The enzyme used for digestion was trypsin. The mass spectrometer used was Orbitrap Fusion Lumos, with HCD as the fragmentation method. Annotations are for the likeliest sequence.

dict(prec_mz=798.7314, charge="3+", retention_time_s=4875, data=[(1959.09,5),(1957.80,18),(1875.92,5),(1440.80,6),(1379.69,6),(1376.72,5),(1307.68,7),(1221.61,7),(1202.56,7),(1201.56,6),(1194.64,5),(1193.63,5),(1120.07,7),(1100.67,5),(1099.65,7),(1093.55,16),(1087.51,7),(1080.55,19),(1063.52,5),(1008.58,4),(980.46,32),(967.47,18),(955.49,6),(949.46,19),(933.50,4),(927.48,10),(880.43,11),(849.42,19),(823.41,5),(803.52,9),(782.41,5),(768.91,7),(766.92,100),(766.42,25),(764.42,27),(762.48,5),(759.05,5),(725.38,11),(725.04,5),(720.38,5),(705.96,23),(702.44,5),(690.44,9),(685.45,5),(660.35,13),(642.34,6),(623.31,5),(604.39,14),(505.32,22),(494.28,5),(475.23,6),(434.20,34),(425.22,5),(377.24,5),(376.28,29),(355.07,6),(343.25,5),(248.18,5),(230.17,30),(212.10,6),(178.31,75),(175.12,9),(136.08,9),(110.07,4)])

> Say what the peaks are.
| m/z | ion |
|---|---|
| 136.08 | Y immonium |
| 230.17 | intact tag |
| 376.28 | y1 |
| 505.32 | y2 |
| 604.39 | y3 |
| 642.34 | b4-H2O |
| 660.35 | b4 |
| 764.42 | y4 |
| 823.41 | b5 |
| 880.43 | b6 |
| 927.48 | y5 |
| 949.46 | b7-H2O |
| 967.47 | b7 |
| 1063.52 | b8-NH3 |
| 1080.55 | b8 |
| 1087.51 | y6 |
| 1193.63 | b9 |
| 1194.64 | b9 isotope |
| 1201.56 | y7 |
| 1202.56 | y7 isotope |
| 1307.68 | b10 |

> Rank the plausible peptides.
[TMT6plex]-NQSTYGSLLNC[Carbamidomethyl]YC[Carbamidomethyl]VEK[TMT6plex]
P(correct): 0.99
Alternatives: none found

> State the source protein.
Pentatricopeptide repeat-containing protein At4g01990, mitochondrial (At4g01990, Q93WC5), residues 139 to 154; number of other genes with the same peptide: 1.

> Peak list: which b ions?
b4, b5, b6, b7, b8, b9 and b10.

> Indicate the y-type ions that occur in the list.
y1, y2, y3, y4, y5, y6 and y7.